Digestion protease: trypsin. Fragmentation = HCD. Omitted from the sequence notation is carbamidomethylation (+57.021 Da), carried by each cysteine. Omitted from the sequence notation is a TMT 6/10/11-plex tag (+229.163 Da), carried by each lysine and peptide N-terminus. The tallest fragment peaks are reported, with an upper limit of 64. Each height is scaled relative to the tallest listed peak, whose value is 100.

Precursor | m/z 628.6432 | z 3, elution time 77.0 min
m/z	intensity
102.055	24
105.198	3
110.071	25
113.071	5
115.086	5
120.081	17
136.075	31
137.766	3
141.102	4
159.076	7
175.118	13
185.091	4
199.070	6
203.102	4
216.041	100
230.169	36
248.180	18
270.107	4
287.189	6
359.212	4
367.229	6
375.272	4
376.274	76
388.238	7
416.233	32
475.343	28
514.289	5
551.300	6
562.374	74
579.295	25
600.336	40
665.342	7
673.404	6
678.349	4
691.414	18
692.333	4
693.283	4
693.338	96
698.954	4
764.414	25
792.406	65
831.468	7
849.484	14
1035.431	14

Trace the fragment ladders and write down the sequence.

Precursor record: m/z 628.6432 | charge 3+ | neutral mass 1882.908 Da.

Take water plus a proton (19.018) as the start and read the y series from the C-terminus:
y1 376.274: +357.256 = K(+229.16)
y2 475.343: +99.069 = V
y3 562.374: +87.031 = S
y4 691.414: +129.040 = E
y6 849.484: +158.070 = perhaps A + S, or G + T (order unknown)
Between the last y ion and the whole peptide (MH+): 1034.43 = a stretch that the mass alone does not identify

b ladder as read from the N-terminus, with a proton (1.007) as the base:
b1 359.212: +358.205 = E with the terminal +229.16
b2 416.233: +57.021 = G
b3 579.295: +163.062 = Y
b4 693.338: +114.043 = N
b5 792.406: +99.068 = V
b6 1035.431: +243.025 = Y(+79.97)

From these steps alone: EGYNVY[Phospho][158.070]ESVK.

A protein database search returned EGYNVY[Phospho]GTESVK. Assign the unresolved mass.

158.070 Da is GT, whose residues add up to 158.069.
The whole peptide comes to 1882.912 Da, against 1882.908 measured.

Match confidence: 0.99
Fragment matches:
216.04 → imm. Y(ph)
693.34 → b4
376.27 → y1
562.37 → y3
792.41 → b5
230.17 → whole tag
416.23 → b2
136.08 → imm. Y
475.34 → y2
764.41 → a5
579.30 → b3
102.06 → imm. E
691.41 → y4
849.48 → y6
1035.43 → b6
665.34 → a4
388.24 → a2
159.08 → internal-GT
831.47 → y6-H2O
673.40 → y4-H2O
551.30 → a3
359.21 → b1